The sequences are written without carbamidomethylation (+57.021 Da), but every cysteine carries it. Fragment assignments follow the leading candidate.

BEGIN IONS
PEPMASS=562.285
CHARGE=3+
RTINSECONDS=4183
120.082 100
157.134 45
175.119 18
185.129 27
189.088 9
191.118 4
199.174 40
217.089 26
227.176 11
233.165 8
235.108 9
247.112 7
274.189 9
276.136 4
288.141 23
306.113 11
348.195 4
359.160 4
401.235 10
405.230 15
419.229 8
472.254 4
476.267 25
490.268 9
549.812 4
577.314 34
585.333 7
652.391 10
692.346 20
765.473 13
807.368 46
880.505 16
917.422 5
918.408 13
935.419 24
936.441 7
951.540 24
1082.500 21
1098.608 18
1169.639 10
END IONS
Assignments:
- 120.082: immonium F
- 157.134: a2
- 175.119: y1
- 185.129: b2
- 235.108: int(SF)
- 274.189: y2
- 276.136: int(FQ)
- 348.195: int(SFL)
- 405.230: y3
- 419.229: int(LASF)
- 472.254: b5-H2O
- 476.267: y4
- 490.268: b5
- 577.314: y5
- 692.346: y6
- 807.368: y7
- 917.422: y8-H2O
- 918.408: y8-NH3
- 935.419: y8
- 1082.500: y9
Top candidate: ALASFLFQDDTAMVR, firm, 99%
PTMs: none
Calculated mass: 1683.8290 Da
Matched intensity: 63%
Backbone bonds with an ion: 11 of 14
Protein match: Chaperone protein ClpB (clpB, Q57B27)
Position in protein: 617-631
Taxon: Brucella abortus
Order taken from the database: A1-L2, A3-F5

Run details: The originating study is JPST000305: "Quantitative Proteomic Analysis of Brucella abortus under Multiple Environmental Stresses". This one is from Brucella abortus. Recorded for this sample: strain: 104-M; material: cells. Enzyme used for proteolysis: trypsin. The instrument in this experiment was Q Exactive.